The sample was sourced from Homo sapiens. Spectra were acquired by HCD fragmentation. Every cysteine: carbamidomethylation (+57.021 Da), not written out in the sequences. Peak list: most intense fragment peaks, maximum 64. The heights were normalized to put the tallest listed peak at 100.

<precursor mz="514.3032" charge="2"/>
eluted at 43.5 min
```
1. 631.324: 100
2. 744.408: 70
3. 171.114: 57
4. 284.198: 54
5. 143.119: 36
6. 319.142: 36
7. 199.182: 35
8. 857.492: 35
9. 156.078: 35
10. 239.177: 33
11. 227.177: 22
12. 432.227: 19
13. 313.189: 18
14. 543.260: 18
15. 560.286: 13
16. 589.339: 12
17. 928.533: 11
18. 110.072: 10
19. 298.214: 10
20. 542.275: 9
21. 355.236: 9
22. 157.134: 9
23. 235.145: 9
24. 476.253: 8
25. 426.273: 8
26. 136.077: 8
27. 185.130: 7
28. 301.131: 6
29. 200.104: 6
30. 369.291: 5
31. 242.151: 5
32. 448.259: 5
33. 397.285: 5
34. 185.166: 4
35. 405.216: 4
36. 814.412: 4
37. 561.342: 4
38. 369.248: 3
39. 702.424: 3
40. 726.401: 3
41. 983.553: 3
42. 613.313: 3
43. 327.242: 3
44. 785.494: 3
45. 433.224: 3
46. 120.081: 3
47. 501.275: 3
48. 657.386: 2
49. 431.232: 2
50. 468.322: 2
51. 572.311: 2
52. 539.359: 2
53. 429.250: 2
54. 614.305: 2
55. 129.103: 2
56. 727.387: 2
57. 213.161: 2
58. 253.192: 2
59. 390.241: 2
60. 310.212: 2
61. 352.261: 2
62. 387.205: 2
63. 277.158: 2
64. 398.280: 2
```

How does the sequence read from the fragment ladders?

The neutral mass calculated from the precursor m/z 514.3032 and charge 2+ is 1026.592 Da.

For the y series, read from the C-terminus and start from water plus a proton (19.018):
y1 156.078: +137.060 = H
y2 319.142: +163.064 = Y
y3 432.227: +113.085 = L/I
y4 560.286: +128.059 = Q
y5 631.324: +71.038 = A
y6 744.408: +113.084 = L/I
y7 857.492: +113.084 = L/I
y8 928.533: +71.041 = A
MH+ - last y ion: 99.07 = V

With a proton (1.007) as the starting point, the b ladder from the N-terminus reads:
b2 171.114: +170.107 = possibly A + V, or G + L/I (order not shown)
b3 284.198: +113.084 = L/I
b4 397.285: +113.087 = L/I
b5 468.322: +71.037 = A

The sequence assigned to this spectrum is VAILAQLYH, and its computed mass is 1026.586 Da. The steps do not tell L from I, so the letters chosen there are not shown by the ladders.

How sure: 0.99
Labelled peaks:
- 631.324: y(5)
- 744.408: y(6)
- 171.114: b(2)
- 284.198: b(3)
- 143.119: a(2)
- 319.142: y(2)
- 199.182: int IL-28
- 857.492: y(7)
- 156.078: y(1)
- 227.177: int IL
- 432.227: y(3)
- 313.189: int LAQ
- 543.260: y(4)-17
- 560.286: y(4)
- 928.533: y(8)
- 110.072: imm(H)
- 298.214: int AIL
- 542.275: y(4)-18
- 157.134: int AI-28
- 476.253: int AQLY
- 426.273: int ILAQ
- 136.077: imm(Y)
- 185.130: int AI
- 301.131: y(2)-18
- 200.104: int AQ
- 242.151: int QL
- 397.285: b(4)
- 405.216: int QLY
- 468.322: b(5)
- 429.250: y(7)^2+
- 727.387: y(6)-17
- 277.158: int LY